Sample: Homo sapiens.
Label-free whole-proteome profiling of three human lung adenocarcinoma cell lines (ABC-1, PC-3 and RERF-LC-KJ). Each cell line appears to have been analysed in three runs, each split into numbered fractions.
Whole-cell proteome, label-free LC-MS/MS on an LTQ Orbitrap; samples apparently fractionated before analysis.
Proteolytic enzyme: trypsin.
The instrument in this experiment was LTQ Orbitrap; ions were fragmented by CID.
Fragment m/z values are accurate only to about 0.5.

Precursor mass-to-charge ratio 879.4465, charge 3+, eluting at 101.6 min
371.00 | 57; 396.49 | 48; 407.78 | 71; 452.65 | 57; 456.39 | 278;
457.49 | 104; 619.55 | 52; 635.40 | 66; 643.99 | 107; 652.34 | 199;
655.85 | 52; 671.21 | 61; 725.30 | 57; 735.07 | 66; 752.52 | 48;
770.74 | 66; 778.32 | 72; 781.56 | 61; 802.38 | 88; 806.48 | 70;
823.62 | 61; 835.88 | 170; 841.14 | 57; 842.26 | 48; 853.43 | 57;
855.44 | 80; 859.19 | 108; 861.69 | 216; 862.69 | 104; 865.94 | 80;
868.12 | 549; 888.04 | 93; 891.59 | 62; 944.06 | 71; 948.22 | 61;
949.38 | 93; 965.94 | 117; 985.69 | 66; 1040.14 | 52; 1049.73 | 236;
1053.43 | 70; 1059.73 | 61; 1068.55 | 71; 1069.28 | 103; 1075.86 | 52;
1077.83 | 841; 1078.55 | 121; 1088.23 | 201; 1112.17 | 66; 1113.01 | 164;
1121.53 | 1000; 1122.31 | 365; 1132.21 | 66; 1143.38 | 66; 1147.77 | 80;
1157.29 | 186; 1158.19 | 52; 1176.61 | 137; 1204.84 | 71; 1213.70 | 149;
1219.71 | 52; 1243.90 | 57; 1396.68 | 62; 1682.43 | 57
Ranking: {"ELQKGKGAAAAAAASGAAGGGGGGAGAGAPGGGR": "high"}
Mods: none
Molecular formula: C106H178N40O39
Mass error: +0.1 ppm
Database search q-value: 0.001
From protein: Integrator complex subunit 3 (INTS3, Q68E01)
Position in protein: 2-35
Taxon: Homo sapiens
Ion assignments:
371.00 | 57 <unassigned>; 396.49 | 48 <unassigned>; 407.78 | 71 <unassigned>; 452.65 | 57 <unassigned>; 456.39 | 278 <unassigned>;
457.49 | 104 <unassigned>; 619.55 | 52 <unassigned>; 635.40 | 66 <unassigned>; 643.99 | 107 <unassigned>; 652.34 | 199 <unassigned>;
655.85 | 52 <unassigned>; 671.21 | 61 <unassigned>; 725.30 | 57 <unassigned>; 735.07 | 66 <unassigned>; 752.52 | 48 <unassigned>;
770.74 | 66 <unassigned>; 778.32 | 72 <unassigned>; 781.56 | 61 <unassigned>; 802.38 | 88 <b32³⁺>; 806.48 | 70 <y23²⁺>;
823.62 | 61 <unassigned>; 835.88 | 170 <unassigned>; 841.14 | 57 <unassigned>; 842.26 | 48 <unassigned>; 853.43 | 57 <unassigned>;
855.44 | 80 <unassigned>; 859.19 | 108 <unassigned>; 861.69 | 216 <unassigned>; 862.69 | 104 <unassigned>; 865.94 | 80 <unassigned>;
868.12 | 549 <b22-H2O²⁺>; 888.04 | 93 <unassigned>; 891.59 | 62 <unassigned>; 944.06 | 71 <unassigned>; 948.22 | 61 <unassigned>;
949.38 | 93 <unassigned>; 965.94 | 117 <unassigned>; 985.69 | 66 <unassigned>; 1040.14 | 52 <unassigned>; 1049.73 | 236 <unassigned>;
1053.43 | 70 <unassigned>; 1059.73 | 61 <unassigned>; 1068.55 | 71 <unassigned>; 1069.28 | 103 <y30²⁺>; 1075.86 | 52 <unassigned>;
1077.83 | 841 <unassigned>; 1078.55 | 121 <b12-H2O>; 1088.23 | 201 <unassigned>; 1112.17 | 66 <unassigned>; 1113.01 | 164 <unassigned>;
1121.53 | 1000 <unassigned>; 1122.31 | 365 <unassigned>; 1132.21 | 66 <unassigned>; 1143.38 | 66 <unassigned>; 1147.77 | 80 <unassigned>;
1157.29 | 186 <unassigned>; 1158.19 | 52 <unassigned>; 1176.61 | 137 <unassigned>; 1204.84 | 71 <unassigned>; 1213.70 | 149 <unassigned>;
1219.71 | 52 <unassigned>; 1243.90 | 57 <unassigned>; 1396.68 | 62 <unassigned>; 1682.43 | 57 <unassigned>